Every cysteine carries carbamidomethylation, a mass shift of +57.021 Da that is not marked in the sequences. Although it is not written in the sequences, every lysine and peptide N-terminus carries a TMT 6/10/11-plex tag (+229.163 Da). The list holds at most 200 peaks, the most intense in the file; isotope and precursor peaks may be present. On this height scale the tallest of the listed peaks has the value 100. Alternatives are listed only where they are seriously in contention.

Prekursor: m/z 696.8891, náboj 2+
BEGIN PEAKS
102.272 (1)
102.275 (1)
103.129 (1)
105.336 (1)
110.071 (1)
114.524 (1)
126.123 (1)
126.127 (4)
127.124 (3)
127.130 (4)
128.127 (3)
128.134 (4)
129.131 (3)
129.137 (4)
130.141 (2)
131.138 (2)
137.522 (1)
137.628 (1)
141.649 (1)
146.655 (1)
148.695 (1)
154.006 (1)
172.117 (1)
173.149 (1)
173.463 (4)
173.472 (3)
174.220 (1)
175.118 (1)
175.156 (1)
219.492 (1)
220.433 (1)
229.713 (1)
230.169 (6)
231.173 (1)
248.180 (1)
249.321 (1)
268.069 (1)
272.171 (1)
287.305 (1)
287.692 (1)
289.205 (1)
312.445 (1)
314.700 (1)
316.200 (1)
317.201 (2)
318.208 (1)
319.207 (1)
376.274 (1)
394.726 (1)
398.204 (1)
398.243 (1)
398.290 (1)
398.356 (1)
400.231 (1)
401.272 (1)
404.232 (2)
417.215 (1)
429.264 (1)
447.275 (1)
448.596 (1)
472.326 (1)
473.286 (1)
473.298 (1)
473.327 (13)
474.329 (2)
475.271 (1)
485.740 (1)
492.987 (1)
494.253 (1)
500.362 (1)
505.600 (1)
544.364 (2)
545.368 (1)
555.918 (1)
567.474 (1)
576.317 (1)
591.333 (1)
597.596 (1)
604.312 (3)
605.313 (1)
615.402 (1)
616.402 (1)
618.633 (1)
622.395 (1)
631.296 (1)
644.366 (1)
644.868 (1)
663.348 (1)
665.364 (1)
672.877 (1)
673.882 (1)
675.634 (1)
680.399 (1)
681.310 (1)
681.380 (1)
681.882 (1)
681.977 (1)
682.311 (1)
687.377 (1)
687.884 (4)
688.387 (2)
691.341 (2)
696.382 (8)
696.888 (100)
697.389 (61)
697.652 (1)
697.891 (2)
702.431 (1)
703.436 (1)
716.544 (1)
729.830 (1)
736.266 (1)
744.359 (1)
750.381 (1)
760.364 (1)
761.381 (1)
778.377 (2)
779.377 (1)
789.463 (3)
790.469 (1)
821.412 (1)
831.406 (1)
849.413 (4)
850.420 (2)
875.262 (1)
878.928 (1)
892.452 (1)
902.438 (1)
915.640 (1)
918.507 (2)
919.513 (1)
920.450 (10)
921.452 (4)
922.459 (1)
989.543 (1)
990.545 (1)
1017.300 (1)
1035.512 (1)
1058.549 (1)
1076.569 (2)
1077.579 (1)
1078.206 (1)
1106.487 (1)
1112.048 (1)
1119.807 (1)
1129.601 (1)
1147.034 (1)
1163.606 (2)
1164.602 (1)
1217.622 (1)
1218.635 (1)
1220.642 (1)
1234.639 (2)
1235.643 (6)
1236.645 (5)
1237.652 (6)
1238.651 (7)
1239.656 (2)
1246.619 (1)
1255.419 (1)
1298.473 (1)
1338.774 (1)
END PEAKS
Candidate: SSAESSAAPK (firm, 99%)
Modifications: only the fixed ones
Share of listed intensity explained: 78%
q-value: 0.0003
Protein: Putative SCP160 protein (CTHT_0044100, G0S906)
Taxon: Chaetomium thermophilum
Observed mass: 1391.764 Da
Residues the ladder does not order: none
Fragment ions: 126.12 reporter ion | 126.13 reporter ion | 127.12 reporter ion | 127.13 reporter ion | 128.13 reporter ion | 128.13 reporter ion | 129.13 reporter ion | 129.14 reporter ion | 130.14 reporter ion | 131.14 reporter ion | 230.17 intact tag | 231.17 intact tag M+1 | 289.21 a1 | 317.20 b1 | 376.27 y1 | 404.23 b2 | 447.28 a3 | 473.33 y2 | 474.33 y2 M+1 | 475.27 b3 | 544.36 y3 | 545.37 y3 M+1 | 576.32 a4 | 604.31 b4 | 605.31 b4 M+1 | 615.40 y4 | 616.40 y4 M+1 | 663.35 a5 | 687.88 precursor-H2O(2+) | 688.39 precursor-H2O(2+) M+1 | 691.34 b5 | 696.89 precursor(2+) | 697.39 precursor(2+) M+1 | 697.89 precursor(2+) M+2 | 702.43 y5 | 703.44 y5 M+1 | 750.38 a6 | 760.36 b6-H2O | 778.38 b6 | 779.38 b6 M+1 | 789.46 y6 | 790.47 y6 M+1 | 821.41 a7 | 831.41 b7-H2O | 849.41 b7 | 850.42 b7 M+1 | 892.45 a8 | 902.44 b8-H2O | 918.51 y7 | 919.51 y7 M+1 | 920.45 b8 | 921.45 b8 M+1 | 922.46 b8 M+2 | 989.54 y8 | 990.55 y8 M+1 | 1076.57 y9 | 1077.58 y9 M+1

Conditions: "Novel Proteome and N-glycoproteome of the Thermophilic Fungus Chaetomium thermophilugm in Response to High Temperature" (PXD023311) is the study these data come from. The sample was obtained from Thermochaetoides thermophila. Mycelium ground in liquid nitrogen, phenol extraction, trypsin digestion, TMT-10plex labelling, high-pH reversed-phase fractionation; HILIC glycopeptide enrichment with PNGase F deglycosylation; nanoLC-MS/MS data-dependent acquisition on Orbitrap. Conditions of this sample: strain: CGMCC 3.17990; material: mycelium; medium: CCM medium; time: 3 days growth; temperature: 30, 50 and 55 °C mixed in one TMT set; fraction: 12. Enzyme used for proteolysis: trypsin. Acquired on Q Exactive Plus with HCD.